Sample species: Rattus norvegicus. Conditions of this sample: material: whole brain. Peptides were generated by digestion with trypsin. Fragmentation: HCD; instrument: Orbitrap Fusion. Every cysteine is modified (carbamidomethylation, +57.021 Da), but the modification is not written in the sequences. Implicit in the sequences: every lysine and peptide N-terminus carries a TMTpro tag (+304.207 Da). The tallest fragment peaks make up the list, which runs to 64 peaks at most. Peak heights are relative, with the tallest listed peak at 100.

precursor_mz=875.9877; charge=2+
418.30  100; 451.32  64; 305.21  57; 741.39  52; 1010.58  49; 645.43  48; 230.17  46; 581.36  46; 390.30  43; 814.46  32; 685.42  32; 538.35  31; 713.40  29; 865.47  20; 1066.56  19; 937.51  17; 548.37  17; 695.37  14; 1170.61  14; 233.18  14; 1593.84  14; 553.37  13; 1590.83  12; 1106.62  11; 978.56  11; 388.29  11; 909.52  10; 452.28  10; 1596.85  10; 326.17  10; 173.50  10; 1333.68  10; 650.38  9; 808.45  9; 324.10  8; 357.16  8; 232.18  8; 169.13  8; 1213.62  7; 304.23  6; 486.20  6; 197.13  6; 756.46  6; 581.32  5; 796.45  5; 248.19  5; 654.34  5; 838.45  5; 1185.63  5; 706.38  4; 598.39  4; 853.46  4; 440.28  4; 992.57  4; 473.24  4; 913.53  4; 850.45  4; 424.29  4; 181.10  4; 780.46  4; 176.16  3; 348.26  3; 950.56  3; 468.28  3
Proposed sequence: LYCPVEFSK
ID confidence: very strong
Modifications: only the fixed ones
Molecular formula: C69[13C]14H129N13[15N]4O21S
Theoretical neutral mass: 1749.9621 Da
Intensity explained: 67%
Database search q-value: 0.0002
Neutral mass: 1749.961 Da
Residues the ladder does not order: none
Labelled peaks: b1 418.30, y1 451.32, intact tag 305.21, b3 741.39, y6 1010.58, b2 581.36, a1 390.30, y4 814.46, y3 685.42, y2 538.35, a3 713.40, b6 1066.56, b5 937.51, y7 1170.61, a2 553.37, a5 909.52, int. PVE 326.17, y8 1333.68, int. YC 324.10, int. CPV 357.16, int. PV-CO 169.13, b7 1213.62, int. CPVE 486.20, int. PV 197.13, y4-H2O 796.45, b4 838.45, a7 1185.63, y6-H2O 992.57, int. PVEF 473.24, y5 913.53